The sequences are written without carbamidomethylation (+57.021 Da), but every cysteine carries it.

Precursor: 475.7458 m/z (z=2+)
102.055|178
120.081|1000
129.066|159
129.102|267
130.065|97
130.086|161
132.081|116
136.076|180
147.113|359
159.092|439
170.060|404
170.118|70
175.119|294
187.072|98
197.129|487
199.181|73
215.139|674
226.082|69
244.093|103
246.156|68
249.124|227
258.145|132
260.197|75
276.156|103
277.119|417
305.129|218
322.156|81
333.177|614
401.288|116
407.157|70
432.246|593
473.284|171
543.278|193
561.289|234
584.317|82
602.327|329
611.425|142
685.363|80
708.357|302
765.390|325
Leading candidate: EIFEVGEK
Match confidence: 99%
Molecular formula: C43H67N9O15 | Mass error: +1.5 ppm | Explained intensity: 57% | Backbone bonds with an ion: 6 of 7 | Protein: Cell shape-determining protein MreB (ppx, D5RDX3) | Observed mass: 949.477 Da | Stretches of unproven order: E1-I2
Fragment assignments:
- 120.081: imm F
- 215.139: a2
- 333.177: y3
- 432.246: y4
- 277.119: int. FE
- 147.113: y1
- 708.357: y6
- 129.102: y1-H2O
- 561.289: y5
- 249.124: int. FE-CO
- 543.278: y5-H2O
- 102.055: a1
- 130.086: y1-NH3
- 258.145: y2-H2O
- 276.156: y2
- 187.072: int. GE

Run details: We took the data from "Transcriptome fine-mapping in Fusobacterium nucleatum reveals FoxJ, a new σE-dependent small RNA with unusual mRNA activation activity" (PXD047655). Taxon: Fusobacterium nucleatum subsp. nucleatum ATCC 23726. Conditions of this sample: strain: ATCC 23726; material: cells; genome: NZ_CP028109.1. Proteins were digested with trypsin. The instrument in this experiment was Orbitrap Fusion; ions were fragmented by HCD.